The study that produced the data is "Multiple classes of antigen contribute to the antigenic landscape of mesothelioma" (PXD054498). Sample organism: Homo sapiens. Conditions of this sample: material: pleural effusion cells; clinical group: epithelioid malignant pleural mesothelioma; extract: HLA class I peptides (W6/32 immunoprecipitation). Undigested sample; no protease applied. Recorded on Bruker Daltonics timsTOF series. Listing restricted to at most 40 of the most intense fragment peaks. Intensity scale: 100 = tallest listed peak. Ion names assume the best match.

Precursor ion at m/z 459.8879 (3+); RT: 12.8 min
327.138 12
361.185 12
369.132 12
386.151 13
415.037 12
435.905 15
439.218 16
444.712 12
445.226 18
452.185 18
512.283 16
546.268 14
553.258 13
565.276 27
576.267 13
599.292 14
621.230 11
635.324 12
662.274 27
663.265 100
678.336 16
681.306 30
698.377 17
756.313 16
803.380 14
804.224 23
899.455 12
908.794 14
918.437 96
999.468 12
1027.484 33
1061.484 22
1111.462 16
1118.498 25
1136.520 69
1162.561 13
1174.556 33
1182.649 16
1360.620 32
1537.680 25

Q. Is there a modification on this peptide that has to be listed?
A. None to report.

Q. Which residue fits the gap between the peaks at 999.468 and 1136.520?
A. They sit 137.052 apart, and that matches histidine (H) (residue mass 137.059).

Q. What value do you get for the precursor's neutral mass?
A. Computed: 1376.642 Da. Method: (m/z − 1.00728) × 3.

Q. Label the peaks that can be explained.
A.
| m/z | ion |
|---|---|
| 698.377 | y5 |
| 999.468 | y8 +DAD |
| 1136.520 | y9 +H |
| 565.276 | b5 |
| 918.437 | b8-NH3 |

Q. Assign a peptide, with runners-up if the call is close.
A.
#1 QIHDADVRHTW 0.99

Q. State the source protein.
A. Plexin-A1 (PLXNA1, Q9UIW2), residues 1730 to 1740.

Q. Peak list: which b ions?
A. b5.

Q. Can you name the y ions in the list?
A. y5, y8 and y9.

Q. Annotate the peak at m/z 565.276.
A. What appears at m/z 565.276 is b5, namely the first 5 residues (QIHDA), charge 1+.